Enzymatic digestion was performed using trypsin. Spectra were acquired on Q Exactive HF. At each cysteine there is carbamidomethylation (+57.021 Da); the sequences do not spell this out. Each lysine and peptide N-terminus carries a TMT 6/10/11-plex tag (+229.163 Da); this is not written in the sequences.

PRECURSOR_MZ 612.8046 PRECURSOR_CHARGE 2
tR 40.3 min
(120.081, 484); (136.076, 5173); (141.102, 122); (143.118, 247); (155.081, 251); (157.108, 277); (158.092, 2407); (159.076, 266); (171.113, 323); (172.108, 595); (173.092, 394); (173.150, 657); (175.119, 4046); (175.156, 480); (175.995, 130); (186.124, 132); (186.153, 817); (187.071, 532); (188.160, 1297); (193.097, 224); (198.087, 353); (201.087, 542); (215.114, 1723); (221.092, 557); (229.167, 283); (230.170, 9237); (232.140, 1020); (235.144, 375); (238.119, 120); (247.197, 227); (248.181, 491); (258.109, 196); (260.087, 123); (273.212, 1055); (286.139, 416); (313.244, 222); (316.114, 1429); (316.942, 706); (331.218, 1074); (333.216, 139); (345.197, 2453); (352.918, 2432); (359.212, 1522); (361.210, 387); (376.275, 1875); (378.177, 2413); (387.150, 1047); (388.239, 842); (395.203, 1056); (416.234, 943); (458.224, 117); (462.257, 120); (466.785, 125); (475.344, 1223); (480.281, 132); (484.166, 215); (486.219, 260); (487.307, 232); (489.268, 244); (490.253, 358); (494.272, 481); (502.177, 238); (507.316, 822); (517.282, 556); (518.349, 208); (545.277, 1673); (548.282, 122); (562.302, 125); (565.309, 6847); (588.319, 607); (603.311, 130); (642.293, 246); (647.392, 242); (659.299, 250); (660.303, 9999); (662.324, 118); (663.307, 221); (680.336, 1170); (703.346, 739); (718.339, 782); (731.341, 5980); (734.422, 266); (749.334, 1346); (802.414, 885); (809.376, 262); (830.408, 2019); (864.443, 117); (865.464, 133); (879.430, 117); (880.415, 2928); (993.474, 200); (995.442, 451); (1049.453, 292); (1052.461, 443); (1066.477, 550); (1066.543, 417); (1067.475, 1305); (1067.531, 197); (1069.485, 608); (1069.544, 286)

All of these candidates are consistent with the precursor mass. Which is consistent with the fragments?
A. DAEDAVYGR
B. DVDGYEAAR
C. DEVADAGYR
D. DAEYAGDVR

A, which is DAEDAVYGR.

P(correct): 0.99
Assigned peaks:
Imm-Y	136.08
int. AV-CO	143.12
y(1)-H2O	157.11
y(1)-NH3	158.09
int. DA-CO	159.08
int. AV	171.11
int. AE-CO	173.09
y(1)	175.12
int. DA	187.07
int. YG-CO	193.10
int. AE	201.09
y(2)-NH3	215.11
int. YG	221.09
cleaved tag	230.17
y(2)	232.14
int. DAV	286.14
int. AED	316.11
b(1)	345.20
y(3)-NH3	378.18
int. AEDA	387.15
a(2)	388.24
y(3)	395.20
b(2)	416.23
y(4)	494.27
a(3)	517.28
b(3)	545.28
y(5)-NH3	548.28
y(5)	565.31
b(4)-H2O	642.29
b(4)	660.30
y(6)-H2O	662.32
y(6)-NH3	663.31
y(6)	680.34
a(5)	703.35
b(5)	731.34
a(6)	802.41
y(7)	809.38
b(6)	830.41
y(8)	880.42
b(7)	993.47